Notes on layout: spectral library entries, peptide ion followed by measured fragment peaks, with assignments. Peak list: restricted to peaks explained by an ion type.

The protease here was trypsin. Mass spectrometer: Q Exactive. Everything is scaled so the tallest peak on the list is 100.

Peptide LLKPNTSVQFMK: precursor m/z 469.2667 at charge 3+
199.181 100 a2
227.176 16 b2
278.153 62 y2
425.221 82 y3
535.269 34 y4-18
536.252 20 y4-17
553.275 19 y4
652.337 22 y5
739.381 22 y6
1051.526 81 y9
ID confidence: 99%

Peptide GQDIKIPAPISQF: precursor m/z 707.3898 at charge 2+
166.086 13 y1
169.060 20 b2-17
186.087 45 b2
276.133 29 y2-18
277.116 16 y2-17
284.087 26 b3-17
301.114 85 b3
386.200 20 a4
414.199 23 b4
591.319 24 y5
655.373 33 b6
823.463 100 b8
ID confidence: 99%

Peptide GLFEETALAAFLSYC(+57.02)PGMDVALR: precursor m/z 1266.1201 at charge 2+
171.113 4 b2
175.119 18 y1
185.128 4 int. AL
233.165 4 int. LF-28
249.124 6 int. FE-28
259.092 7 int. EE
261.159 2 int. LF
271.176 5 y2-17
277.118 24 int. FE
288.204 5 y2
342.130 5 int. EET-18
359.240 10 y3
360.142 2 int. EET
401.147 11 int. PGMD
406.161 18 int. FEE
447.221 2 b4
458.309 56 y4
507.209 4 int. FEET
556.312 3 y5-17
571.251 2 int. PGMDVA
573.340 7 y5
576.268 2 b5
659.304 2 b6-18
730.343 12 b7-18
748.354 9 b7
756.359 2 y13-17^2+
761.392 7 y7
841.433 3 y8-17
843.425 7 b8-18
858.450 84 y8
861.436 5 b8
914.461 7 b9-18
932.465 5 b9
985.506 2 b10-18
1000.472 2 y9-18
1003.506 3 b10
1018.481 56 y9
1181.546 48 y10
1250.568 2 y11-18
1268.579 100 y11
1381.661 54 y12
1528.722 27 y13
1529.736 35 y13 isotope
1599.767 23 y14
1600.761 33 y14 isotope
1670.809 22 y15
1783.880 15 y16
1854.937 3 y17
ID confidence: 99%